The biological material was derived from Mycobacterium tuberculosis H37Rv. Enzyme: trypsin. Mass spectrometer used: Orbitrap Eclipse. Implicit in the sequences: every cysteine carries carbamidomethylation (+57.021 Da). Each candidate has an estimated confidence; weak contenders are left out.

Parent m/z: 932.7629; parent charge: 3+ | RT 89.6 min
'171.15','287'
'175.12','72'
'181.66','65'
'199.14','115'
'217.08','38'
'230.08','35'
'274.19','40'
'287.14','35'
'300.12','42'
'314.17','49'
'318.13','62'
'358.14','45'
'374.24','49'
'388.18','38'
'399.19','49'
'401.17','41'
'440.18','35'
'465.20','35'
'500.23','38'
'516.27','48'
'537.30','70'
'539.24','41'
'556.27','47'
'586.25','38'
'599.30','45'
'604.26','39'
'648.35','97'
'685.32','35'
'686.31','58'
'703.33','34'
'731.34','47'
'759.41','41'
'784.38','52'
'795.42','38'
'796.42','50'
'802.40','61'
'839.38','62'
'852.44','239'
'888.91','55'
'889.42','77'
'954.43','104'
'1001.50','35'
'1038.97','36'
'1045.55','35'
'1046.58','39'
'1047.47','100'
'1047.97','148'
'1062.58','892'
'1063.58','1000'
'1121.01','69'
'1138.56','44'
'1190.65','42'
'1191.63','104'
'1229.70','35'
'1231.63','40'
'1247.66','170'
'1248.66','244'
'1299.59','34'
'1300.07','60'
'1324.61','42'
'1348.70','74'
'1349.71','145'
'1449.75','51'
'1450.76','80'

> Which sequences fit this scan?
{"VVDNQFWMVSEHGEHSDYVYNIK": "almost certain, 99%"}

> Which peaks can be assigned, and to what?
374.24 is y3, 537.30 is y4, 1138.56 is y9, 1324.61 is y11, 731.34 is y12^2+, 839.38 is y14^2+, 888.91 is y15^2+, 954.43 is y16^2+, 1047.47 is y17^2+, 1121.01 is y18^2+, 199.14 is b2, 314.17 is b3, 556.27 is b5, 889.42 is b7, 1038.97 is y17-NH3^2+, 539.24 is b5-NH3, 686.31 is b6-NH3, 171.15 is a2, 358.14 is internal DNQ, 465.20 is internal FWM, 1047.97 is y17^2+ isotope
Looks chimeric with: VVSETTGQPIGFGMSVVR/2 at m/z 932.49, with 175.12 is y1, 274.19 is y2, 516.27 is b5, 648.35 is y6, 795.42 is y7, 802.40 is b8, 852.44 is y8, 1062.58 is y10, 1247.66 is y12, 1348.70 is y13, 1449.75 is y14